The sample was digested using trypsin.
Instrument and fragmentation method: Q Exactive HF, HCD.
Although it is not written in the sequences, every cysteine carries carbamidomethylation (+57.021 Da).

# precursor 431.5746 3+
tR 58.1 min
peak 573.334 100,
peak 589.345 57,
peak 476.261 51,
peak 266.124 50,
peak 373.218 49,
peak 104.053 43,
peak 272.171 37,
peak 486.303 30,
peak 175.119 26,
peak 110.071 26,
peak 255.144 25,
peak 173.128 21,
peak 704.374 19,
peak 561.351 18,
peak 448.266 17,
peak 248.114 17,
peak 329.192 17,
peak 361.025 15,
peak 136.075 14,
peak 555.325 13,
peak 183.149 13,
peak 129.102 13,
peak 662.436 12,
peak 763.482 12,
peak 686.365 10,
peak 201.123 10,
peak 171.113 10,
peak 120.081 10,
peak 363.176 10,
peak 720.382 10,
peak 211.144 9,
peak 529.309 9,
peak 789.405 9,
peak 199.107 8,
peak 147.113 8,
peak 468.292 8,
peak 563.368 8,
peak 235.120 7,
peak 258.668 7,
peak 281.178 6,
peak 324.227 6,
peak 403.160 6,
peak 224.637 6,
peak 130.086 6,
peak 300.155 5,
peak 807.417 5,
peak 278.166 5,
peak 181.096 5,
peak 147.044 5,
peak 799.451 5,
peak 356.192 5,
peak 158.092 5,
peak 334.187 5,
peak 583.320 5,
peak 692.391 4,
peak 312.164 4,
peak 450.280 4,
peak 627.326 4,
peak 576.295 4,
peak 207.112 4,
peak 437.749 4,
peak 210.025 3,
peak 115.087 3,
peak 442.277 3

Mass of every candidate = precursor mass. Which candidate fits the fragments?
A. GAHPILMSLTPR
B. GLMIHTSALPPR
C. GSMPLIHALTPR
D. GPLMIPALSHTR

A

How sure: 99%
Marked peaks:
imm(M): 104.053
imm(H): 110.071
y1-NH3: 158.092
internal TP-CO: 171.113
internal SL-CO: 173.128
y1: 175.119
internal TP-H2O: 181.096
internal PI-CO: 183.149
internal TP: 199.107
internal SL: 201.123
internal PI: 211.144
internal HP: 235.120
b3-H2O: 248.114
y2-NH3: 255.144
b3: 266.124
y2: 272.171
y5-H2O²⁺: 278.166
internal PIL: 324.227
y3-NH3: 356.192
b4: 363.176
y3: 373.218
a5: 448.266
y4-H2O: 468.292
b5: 476.261
y4: 486.303
y5-H2O: 555.325
a6: 561.351
y5: 573.334
b6: 589.345
y6-H2O: 686.365
a7: 692.391
y6: 704.374
b7: 720.382
b8-H2O: 789.405
y7-H2O: 799.451
b8: 807.417